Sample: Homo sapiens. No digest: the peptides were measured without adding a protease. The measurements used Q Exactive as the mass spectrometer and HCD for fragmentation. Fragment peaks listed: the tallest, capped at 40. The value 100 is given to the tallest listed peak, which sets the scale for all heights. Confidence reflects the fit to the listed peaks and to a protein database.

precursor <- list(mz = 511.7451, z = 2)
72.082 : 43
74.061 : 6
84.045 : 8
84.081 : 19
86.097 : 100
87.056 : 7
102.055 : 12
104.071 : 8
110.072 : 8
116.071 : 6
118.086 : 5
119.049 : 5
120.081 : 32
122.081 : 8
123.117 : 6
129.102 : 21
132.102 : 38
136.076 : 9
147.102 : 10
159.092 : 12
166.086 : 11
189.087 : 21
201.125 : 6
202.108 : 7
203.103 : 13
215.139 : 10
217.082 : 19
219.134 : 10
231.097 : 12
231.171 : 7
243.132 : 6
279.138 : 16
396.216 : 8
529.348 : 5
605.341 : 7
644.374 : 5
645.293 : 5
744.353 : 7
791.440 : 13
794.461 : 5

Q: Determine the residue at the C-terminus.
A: The residue is leucine or isoleucine (L/I).

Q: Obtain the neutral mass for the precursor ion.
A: 1021.476 Da [(m/z − 1.00728) × 2].

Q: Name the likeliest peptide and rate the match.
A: SENSLNVM(+15.99)L (99%)

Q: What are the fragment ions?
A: y1 (132.10) | y2 (279.14) | b2 (217.08) | b7 (744.35) | y2-CH4SO (215.14) | a2 (189.09) | int. SL (201.13) | immonium V (72.08) | immonium E-H2O (84.05) | immonium L/I (86.10) | immonium N (87.06) | immonium E (102.06)

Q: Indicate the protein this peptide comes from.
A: Histone chaperone ASF1A (ASF1A, Q9Y294), residues 189 to 197.